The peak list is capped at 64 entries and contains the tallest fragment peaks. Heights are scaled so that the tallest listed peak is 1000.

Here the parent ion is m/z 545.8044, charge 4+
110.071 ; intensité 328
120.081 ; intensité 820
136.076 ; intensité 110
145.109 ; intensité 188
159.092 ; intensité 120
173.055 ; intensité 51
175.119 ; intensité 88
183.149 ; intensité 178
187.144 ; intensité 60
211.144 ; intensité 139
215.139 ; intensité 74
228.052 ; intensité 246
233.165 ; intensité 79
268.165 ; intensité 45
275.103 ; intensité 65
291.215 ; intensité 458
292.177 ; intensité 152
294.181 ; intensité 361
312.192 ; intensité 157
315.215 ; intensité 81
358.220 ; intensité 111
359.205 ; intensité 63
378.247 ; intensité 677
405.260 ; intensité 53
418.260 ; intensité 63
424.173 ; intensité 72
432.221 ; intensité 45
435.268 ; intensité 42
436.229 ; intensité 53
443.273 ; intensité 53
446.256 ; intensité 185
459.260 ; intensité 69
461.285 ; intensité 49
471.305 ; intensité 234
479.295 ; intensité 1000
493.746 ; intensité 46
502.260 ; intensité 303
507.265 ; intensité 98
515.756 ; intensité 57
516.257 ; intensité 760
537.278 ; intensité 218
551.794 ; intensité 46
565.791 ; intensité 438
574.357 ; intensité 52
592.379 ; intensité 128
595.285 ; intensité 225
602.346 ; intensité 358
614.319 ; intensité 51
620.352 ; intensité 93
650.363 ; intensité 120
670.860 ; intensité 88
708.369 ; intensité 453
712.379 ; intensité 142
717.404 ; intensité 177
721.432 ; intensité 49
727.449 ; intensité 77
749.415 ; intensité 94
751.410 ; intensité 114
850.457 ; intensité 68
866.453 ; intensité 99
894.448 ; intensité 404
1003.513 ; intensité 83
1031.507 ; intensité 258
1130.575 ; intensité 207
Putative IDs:
  (itraq4)-ETGYLWHVPLTFITSK(itraq4), probability 99%
Modifications: an iTRAQ 4-plex tag on the N-terminus and an iTRAQ 4-plex tag on K16 | Formula: C99[13C]6H158N22[15N]2O26 | Bonds covered: 12 of 15 | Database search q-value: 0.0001 | From protein: Endoplasmic reticulum aminopeptidase 1 (Erap1, Q9EQH2) | Residues: 547-562 | Observed mass: 2179.188 Da | Specificity: one end was not made by the enzyme
Assigned peaks:
m/z 110.071: immonium H
m/z 120.081: immonium F
m/z 136.076: immonium Y
m/z 145.109: cleaved tag
m/z 159.092: immonium W
m/z 183.149: int(PL-CO)
m/z 187.144: int(LT-CO)
m/z 211.144: int(PL)
m/z 215.139: int(LT)
m/z 291.215: y1
m/z 294.181: int(PLT-H2O)
m/z 312.192: int(PLT)
m/z 378.247: y2
m/z 432.221: b3
m/z 459.260: int(PLTF)
m/z 461.285: y3-H2O
m/z 479.295: y3
m/z 516.257: b7²⁺
m/z 565.791: b8²⁺
m/z 592.379: y4
m/z 595.285: b4
m/z 614.319: b9²⁺
m/z 670.860: b10²⁺
m/z 708.369: b5
m/z 712.379: b11-H2O²⁺
m/z 721.432: y5-H2O
m/z 866.453: a6
m/z 894.448: b6
m/z 1003.513: a7
m/z 1031.507: b7
m/z 1130.575: b8

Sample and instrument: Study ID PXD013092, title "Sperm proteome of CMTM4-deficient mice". Sample: Mus musculus. Cleaved with trypsin. Tandem mass spectra were obtained on Q Exactive.